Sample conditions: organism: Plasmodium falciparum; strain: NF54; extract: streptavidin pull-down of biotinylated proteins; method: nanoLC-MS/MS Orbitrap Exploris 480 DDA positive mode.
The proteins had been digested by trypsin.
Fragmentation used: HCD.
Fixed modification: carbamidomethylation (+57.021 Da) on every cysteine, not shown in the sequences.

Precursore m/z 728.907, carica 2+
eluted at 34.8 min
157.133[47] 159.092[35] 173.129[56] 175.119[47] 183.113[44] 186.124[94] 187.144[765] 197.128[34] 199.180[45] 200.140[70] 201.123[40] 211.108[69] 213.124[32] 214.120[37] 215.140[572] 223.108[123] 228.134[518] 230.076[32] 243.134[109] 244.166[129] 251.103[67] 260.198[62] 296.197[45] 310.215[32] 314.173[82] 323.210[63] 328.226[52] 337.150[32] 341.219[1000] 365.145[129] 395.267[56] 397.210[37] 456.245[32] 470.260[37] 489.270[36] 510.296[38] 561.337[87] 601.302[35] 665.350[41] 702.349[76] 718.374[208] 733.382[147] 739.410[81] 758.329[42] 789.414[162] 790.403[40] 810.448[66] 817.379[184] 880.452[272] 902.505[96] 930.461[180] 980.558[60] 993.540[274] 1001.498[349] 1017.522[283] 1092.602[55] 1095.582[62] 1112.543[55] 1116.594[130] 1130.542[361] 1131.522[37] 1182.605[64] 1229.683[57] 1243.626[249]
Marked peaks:
ion	m/z
y2	260.198
y7	718.374
y8	789.414
y9	902.505
y10	1017.522
y11	1116.594
y12	1229.683
b2	228.134
b3	341.219
b2-17	211.108
b3-18	323.210
a2	200.140
Shortlist:
  LNLVDLAGSENALK - 0.99
Calculated mass: 1455.7933 Da; Matched intensity: 32%; Backbone bonds with an ion: 7 of 13; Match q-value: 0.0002; Residues the ladder does not order: L1-N2, G8-A12, L13-K14
Probable second peptide in the scan: TLIEALDTMEPPK [z=2] - b2 215.140, y2 244.166, b3 328.226, y4 470.260, y5 601.302, y6 702.349, y7 817.379, y8 930.461, y9 1001.498, y10 1130.542, y11 1243.626